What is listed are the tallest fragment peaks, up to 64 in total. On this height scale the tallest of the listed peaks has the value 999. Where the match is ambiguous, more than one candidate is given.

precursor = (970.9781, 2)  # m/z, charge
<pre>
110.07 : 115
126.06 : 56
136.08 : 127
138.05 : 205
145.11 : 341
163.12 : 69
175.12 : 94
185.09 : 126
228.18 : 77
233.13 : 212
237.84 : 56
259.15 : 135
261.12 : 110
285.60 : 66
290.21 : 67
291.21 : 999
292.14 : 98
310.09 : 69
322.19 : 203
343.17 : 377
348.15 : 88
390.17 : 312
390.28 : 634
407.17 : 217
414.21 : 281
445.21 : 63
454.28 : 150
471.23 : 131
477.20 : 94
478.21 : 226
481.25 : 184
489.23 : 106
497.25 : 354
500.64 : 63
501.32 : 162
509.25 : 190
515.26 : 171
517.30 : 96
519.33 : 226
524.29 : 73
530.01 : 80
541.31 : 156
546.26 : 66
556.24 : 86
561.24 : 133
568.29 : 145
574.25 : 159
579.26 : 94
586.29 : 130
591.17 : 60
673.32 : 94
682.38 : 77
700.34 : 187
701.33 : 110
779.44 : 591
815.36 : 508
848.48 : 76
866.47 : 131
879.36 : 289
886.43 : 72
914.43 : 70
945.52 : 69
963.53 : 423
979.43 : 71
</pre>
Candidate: [+144.1021]-M[+15.9949]DATANDVPSPYEVK[+144.1021], 99%
Modifications: an iTRAQ 4-plex tag on the N-terminus, oxidation on M1 and an iTRAQ 4-plex tag on K15 | Molecular formula: C78[13C]6H133N19[15N]2O29S | Calculated mass: 1939.9441 Da | Error: -1.3 ppm | Matched intensity: 70% | Protein's organism: Mus musculus | Observed mass: 1939.942 Da | Order taken from the database: A5-D7
Fragment ions: Imm-Y 136.08 | intact tag 145.11 | internal PS 185.09 | internal PY-CO 233.13 | internal PY 261.12 | y1 291.21 | b1 292.14 | b2-CH4SO 343.17 | internal SPY 348.15 | internal PYE 390.17 | y2 390.28 | b2 407.17 | b3-CH4SO 414.21 | internal PSPY 445.21 | internal SPYE 477.20 | b3 478.21 | internal PYEV 489.23 | y3-H2O 501.32 | b4-CH4SO 515.26 | y3 519.33 | b4-H2O 561.24 | internal PSPYE 574.25 | b4 579.26 | b5-CH4SO 586.29 | internal PSPYEV 673.32 | y4 682.38 | b6-CH4SO 700.34 | y5 779.44 | b7-CH4SO 815.36 | y6 866.47 | b7 879.36 | b8-CH4SO 914.43 | y7-H2O 945.52 | y7 963.53

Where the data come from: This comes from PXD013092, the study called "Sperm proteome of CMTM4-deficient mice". Species of origin: Mus musculus. Pooled sperm proteins reduced with DTT, alkylated with iodoacetamide, trypsin digested overnight, iTRAQ labelled; analysed on a Q Exactive. Digest: trypsin. Instrument | Q Exactive.